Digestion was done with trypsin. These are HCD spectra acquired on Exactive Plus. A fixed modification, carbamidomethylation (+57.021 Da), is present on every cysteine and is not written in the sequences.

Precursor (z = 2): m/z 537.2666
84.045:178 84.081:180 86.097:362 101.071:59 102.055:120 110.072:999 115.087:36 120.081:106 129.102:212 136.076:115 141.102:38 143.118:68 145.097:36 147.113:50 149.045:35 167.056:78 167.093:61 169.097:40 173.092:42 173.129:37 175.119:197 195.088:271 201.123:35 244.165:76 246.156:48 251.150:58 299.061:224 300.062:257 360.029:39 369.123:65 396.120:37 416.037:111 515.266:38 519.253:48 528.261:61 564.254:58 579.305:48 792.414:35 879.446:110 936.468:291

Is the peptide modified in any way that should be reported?
Modifications to report: none.

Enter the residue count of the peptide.
Residues: 9.

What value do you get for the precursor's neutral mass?
The calculation (m/z − 1.00728) × 2 returns 1072.519 Da.

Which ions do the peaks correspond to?
175.119 is y1 +R, 246.156 is y2 +A, 579.305 is y4 +WF, 792.414 is y6 +NV, 879.446 is y7 +S, 936.468 is y8 +G, 195.088 is b2 +HG, 167.093 is a2, 528.261 is precursor-H2O++, 110.072 is imm. H, 120.081 is imm. F

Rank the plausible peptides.
HGSNVWFAR (near certain)

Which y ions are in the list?
y1, y2, y4, y6, y7 and y8.

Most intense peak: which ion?
The signal at m/z 110.072 is annotated imm. H: the immonium ion of histidine.

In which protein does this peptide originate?
Isoleucine--tRNA ligase (ileS, Q2RK59), residues 491 to 499; number of other genes with the same peptide: 1.

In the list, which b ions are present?
b2.